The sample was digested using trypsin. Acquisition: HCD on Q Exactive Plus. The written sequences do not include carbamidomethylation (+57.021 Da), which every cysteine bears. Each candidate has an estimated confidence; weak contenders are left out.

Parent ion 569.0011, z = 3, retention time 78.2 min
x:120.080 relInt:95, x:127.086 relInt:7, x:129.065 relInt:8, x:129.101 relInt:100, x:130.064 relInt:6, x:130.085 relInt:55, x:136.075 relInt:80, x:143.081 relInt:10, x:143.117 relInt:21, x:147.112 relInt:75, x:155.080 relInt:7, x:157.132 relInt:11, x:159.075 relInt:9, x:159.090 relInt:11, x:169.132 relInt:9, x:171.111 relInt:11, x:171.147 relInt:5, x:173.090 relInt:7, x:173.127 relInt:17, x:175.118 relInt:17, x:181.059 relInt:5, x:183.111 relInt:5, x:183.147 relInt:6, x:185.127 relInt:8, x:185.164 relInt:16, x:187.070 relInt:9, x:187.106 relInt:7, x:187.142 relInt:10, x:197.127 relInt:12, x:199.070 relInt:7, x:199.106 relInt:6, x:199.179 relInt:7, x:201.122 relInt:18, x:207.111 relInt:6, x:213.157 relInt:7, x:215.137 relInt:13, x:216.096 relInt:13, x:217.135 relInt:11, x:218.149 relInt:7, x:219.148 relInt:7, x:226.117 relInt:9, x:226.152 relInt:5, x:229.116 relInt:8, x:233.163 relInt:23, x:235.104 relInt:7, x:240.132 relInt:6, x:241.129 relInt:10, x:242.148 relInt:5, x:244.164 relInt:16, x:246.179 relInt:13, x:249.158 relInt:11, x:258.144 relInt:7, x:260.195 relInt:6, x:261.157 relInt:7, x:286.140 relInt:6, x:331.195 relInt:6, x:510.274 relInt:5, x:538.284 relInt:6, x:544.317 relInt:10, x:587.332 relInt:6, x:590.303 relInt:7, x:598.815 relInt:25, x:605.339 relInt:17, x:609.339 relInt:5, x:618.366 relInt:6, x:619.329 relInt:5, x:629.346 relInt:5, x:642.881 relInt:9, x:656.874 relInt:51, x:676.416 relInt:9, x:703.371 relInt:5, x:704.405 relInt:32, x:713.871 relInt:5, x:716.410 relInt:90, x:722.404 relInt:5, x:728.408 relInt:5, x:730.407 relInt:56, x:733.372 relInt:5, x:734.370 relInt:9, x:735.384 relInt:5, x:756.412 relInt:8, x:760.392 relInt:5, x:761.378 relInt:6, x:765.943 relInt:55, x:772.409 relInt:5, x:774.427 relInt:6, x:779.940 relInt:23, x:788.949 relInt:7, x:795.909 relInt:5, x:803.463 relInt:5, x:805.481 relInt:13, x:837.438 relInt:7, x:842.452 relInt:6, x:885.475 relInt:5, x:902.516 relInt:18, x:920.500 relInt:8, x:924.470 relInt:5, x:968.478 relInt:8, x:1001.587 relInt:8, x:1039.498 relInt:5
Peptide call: TRIFSVVGARPQFVK
Confidence: confident
Modifications: none
Formula: C79H129N23O19
Error: -1.2 ppm
Bond coverage: 8 of 14
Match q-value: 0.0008
Measured neutral mass: 1703.981 Da
Fragment assignments:
120.080	imm. F
129.101	y1-H2O
130.085	y1-NH3
147.112	y1
197.127	y3²⁺
241.129	b2-NH3
246.179	y2
261.157	y4²⁺
544.317	b10²⁺
587.332	b5-H2O
605.339	b5
618.366	y5
656.874	b12²⁺
704.405	b6
730.407	b13²⁺
779.940	b14²⁺
803.463	b7
885.475	y8-NH3
902.516	y8
1001.587	y9